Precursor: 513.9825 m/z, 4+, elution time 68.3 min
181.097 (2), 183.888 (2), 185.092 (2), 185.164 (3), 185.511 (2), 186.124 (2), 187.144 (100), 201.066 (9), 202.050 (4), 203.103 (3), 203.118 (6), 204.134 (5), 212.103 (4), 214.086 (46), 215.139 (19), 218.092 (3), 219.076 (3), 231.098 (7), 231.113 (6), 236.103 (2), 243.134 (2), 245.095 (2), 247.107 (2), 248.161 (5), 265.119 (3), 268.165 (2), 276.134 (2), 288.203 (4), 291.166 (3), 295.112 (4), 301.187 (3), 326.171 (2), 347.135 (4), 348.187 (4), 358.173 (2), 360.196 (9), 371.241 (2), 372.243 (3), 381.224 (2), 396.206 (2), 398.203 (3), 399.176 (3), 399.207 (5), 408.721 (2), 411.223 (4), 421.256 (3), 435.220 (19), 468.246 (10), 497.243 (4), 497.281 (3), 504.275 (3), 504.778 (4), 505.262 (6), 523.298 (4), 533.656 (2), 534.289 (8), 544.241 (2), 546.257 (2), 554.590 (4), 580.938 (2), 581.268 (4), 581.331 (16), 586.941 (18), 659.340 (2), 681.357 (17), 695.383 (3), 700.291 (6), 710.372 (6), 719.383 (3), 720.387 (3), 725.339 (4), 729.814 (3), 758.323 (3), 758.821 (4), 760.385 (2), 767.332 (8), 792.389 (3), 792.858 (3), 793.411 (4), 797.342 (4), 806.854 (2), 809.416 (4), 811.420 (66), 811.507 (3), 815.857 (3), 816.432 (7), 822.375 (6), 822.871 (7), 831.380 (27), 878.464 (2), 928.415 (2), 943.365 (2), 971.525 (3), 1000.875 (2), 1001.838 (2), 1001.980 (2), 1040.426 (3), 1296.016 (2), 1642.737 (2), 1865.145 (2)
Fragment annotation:
831.380  y14++
586.941  y15+++
360.196  y6++
822.871  y14-NH3++
231.113  b2-CH4SO
822.375  y14-H2O++
204.134  y2
581.268  y10-NH3++
554.590  y14+++
725.339  y12++
295.112  b2
301.187  y3
719.383  y6
186.124  y2-H2O
Candidate: FM[Oxidation]PPDRDTDQDDRFPGK, probability 90%
Formula: C87H129N25O31S
Monoisotopic mass: 2051.9007 Da
Precursor mass error: +0.1 ppm
Intensity explained: 16%
Cleavages seen: 6 of 16
From protein: ATP-dependent zinc metalloprotease FtsH (ftsH-2, Q8KFM5)
Residues: 19-35
Protein's organism: Chlorobaculum tepidum
Measured neutral mass: 2051.901 Da
Order taken from the database: F1-M2, P4-D5, R6-D11, D12-F14, G16-K17
Apparently also in the isolation window: TITEIGYTK (2+), giving b2 215.139, y2 248.161, y3 411.223, y4 468.246, y5 581.331, y6 710.372, y7 811.420

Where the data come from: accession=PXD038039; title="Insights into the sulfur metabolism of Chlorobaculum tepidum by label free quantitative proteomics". The specimen is from Chlorobaculum tepidum TLS. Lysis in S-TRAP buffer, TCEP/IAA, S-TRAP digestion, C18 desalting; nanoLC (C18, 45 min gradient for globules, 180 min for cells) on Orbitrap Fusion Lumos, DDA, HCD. Sample conditions: material: whole cell lysate; time: 40 hours post incubation. The protein sample was treated with trypsin for digestion. Acquired with HCD fragmentation.